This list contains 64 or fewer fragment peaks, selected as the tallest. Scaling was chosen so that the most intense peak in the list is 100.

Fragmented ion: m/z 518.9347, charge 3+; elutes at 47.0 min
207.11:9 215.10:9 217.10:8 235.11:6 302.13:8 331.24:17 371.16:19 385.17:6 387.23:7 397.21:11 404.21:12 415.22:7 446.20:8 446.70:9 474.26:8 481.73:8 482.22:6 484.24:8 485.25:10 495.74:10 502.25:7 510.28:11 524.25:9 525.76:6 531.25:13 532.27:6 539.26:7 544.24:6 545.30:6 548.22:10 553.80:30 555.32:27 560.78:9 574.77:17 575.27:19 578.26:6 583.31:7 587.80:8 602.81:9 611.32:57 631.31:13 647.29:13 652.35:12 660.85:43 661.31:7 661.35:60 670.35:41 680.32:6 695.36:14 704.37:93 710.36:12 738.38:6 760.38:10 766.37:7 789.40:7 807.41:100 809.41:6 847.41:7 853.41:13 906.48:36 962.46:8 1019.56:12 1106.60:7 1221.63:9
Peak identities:
* 207.11 = a2
* 215.10 = int. VD
* 217.10 = b2-18
* 235.11 = b2
* 302.13 = int. SVD
* 331.24 = y3
* 404.21 = y7(2+)
* 415.22 = int. VDSL
* 510.28 = y9(2+)
* 545.30 = y10-17(2+)
* 553.80 = y10(2+)
* 555.32 = y5
* 602.81 = y11-17(2+)
* 611.32 = y11(2+)
* 631.31 = b6-18
* 652.35 = y6-18
* 660.85 = y12(2+)
* 661.35 = y12(2+) 13C
* 670.35 = y6
* 695.36 = y13-18(2+)
* 704.37 = y13(2+)
* 789.40 = y7-18
* 807.41 = y7
* 906.48 = y8
* 1019.56 = y9
* 1106.60 = y10
* 1221.63 = y11
Peptide: FSVDSLVHDSHALK - 99%
Mods: none | Intensity explained: 66% | Bond coverage: 10 of 13 | Order not shown by the fragments: S10-H11, A12-K14

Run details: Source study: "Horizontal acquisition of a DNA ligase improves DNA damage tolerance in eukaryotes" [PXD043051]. Sample source (organism): Adineta vaga. Sample details: material: whole animal soluble protein extract. The digestion used trypsin. Instrument for these spectra: timsTOF Pro.